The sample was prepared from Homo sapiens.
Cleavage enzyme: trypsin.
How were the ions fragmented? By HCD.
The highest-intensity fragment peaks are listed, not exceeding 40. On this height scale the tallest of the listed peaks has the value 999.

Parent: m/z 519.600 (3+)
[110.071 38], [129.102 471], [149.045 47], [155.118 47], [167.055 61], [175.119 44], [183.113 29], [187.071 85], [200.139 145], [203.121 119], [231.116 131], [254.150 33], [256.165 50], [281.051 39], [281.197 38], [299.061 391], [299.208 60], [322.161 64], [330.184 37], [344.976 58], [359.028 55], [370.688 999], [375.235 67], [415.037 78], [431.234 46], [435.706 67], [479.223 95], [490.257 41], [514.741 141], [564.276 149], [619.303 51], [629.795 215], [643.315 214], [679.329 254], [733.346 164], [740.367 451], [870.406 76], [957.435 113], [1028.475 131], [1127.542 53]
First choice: AKVMVASHNEDTVR - 99%
Share of listed intensity explained: 37%; Bonds covered: 11 of 13; Protein: Proline dehydrogenase 1, mitochondrial (PRODH, O43272); Protein positions: 491-504; Protein's organism: Homo sapiens; Precursor neutral mass: 1555.778 Da; Residues the ladder does not order: A1-K2, T12-V13
Peak labels:
[110.071 38] [H immonium], [129.102 471] [unknown], [149.045 47] [unknown], [155.118 47] [unknown], [167.055 61] [unknown], [175.119 44] [y1], [183.113 29] [b2-NH3], [187.071 85] [unknown], [200.139 145] [b2], [203.121 119] [unknown], [231.116 131] [unknown], [254.150 33] [unknown], [256.165 50] [unknown], [281.051 39] [unknown], [281.197 38] [b3-H2O], [299.061 391] [unknown], [299.208 60] [b3], [322.161 64] [unknown], [330.184 37] [int(VMV)], [344.976 58] [unknown], [359.028 55] [unknown], [370.688 999] [unknown], [375.235 67] [y3], [415.037 78] [unknown], [431.234 46] [unknown], [435.706 67] [y7^2], [479.223 95] [y8^2], [490.257 41] [y4], [514.741 141] [y9^2], [564.276 149] [y10^2], [619.303 51] [y5], [629.795 215] [y11^2], [643.315 214] [unknown], [679.329 254] [y12^2], [733.346 164] [y6], [740.367 451] [unknown], [870.406 76] [y7], [957.435 113] [y8], [1028.475 131] [y9], [1127.542 53] [y10]